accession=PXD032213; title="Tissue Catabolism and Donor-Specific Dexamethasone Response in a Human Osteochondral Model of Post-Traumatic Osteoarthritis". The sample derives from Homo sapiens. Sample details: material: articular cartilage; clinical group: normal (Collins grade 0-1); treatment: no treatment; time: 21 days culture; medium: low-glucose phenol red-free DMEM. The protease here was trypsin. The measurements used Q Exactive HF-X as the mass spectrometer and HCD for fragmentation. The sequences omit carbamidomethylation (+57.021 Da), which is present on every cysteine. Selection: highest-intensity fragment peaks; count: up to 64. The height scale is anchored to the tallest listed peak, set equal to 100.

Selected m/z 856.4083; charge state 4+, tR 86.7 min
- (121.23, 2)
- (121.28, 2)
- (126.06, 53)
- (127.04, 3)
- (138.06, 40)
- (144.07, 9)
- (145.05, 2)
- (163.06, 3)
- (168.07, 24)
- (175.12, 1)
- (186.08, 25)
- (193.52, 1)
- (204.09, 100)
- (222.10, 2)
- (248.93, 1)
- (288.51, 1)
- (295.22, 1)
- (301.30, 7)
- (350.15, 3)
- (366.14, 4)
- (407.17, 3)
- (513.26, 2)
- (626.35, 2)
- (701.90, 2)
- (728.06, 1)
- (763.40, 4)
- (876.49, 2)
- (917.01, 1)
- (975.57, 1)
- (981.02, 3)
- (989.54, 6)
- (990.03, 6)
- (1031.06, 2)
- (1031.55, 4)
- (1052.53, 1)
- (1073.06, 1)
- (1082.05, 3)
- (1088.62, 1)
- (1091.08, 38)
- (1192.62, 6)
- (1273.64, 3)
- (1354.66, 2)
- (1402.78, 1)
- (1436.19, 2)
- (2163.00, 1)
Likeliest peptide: NSFNISNLLVLHLSHNR carrying about 1445 Da of N-glycan of unsettled composition
Est. probability: 0.90
Neutral mass: 3421.604 Da
Explained peaks: 204.09 HexNAc oxonium | 138.06 HexNAc fragment oxonium | 1091.08 Y1++ | 186.08 HexNAc-H2O oxonium | 168.07 HexNAc-2H2O oxonium | 144.07 HexNAc fragment oxonium | 989.54 Y0++ | 1192.62 Y2++ | 366.14 HexHexNAc oxonium | 763.40 y6 | 1273.64 Y3++ | 1354.66 Y4++ | 513.26 y4 | 876.49 y7 | 626.35 y5 | 701.90 y12++ | 1402.78 y12 | 1088.62 y9 | 175.12 y1